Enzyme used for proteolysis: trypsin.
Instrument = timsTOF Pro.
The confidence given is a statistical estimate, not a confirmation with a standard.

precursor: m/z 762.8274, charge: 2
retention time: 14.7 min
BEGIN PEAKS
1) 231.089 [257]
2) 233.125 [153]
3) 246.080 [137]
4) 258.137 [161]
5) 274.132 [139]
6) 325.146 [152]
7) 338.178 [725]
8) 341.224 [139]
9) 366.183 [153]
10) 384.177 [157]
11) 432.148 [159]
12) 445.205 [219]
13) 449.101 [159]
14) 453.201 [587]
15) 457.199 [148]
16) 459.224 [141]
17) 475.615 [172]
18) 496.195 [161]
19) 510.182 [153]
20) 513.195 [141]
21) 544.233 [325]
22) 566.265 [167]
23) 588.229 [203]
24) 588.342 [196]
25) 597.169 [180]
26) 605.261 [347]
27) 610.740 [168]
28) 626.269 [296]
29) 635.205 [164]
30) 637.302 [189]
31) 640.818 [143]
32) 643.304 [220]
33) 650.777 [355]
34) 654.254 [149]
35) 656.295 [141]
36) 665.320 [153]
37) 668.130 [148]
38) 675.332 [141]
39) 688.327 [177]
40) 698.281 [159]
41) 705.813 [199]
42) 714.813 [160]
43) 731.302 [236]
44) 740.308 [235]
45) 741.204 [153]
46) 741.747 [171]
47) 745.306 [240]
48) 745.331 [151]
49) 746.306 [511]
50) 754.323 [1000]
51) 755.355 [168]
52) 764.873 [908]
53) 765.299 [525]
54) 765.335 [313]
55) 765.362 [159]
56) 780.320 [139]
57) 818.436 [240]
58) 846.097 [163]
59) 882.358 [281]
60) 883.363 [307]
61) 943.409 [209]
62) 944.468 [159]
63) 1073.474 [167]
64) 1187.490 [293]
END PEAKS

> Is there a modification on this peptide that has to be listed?
Yes, deamidation on N10.

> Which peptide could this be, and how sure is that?
1. DVTNNVHYEN(+0.98)YR, 98%

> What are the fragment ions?
754.32	p-17^2
338.18	y2
453.20	y3
605.26	y9^2
544.23	b5
883.36	y6+i
626.27	b6-17
1187.49	b10
882.36	y6
745.31	y5
643.30	b6
943.41	b8

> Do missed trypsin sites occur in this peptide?
None.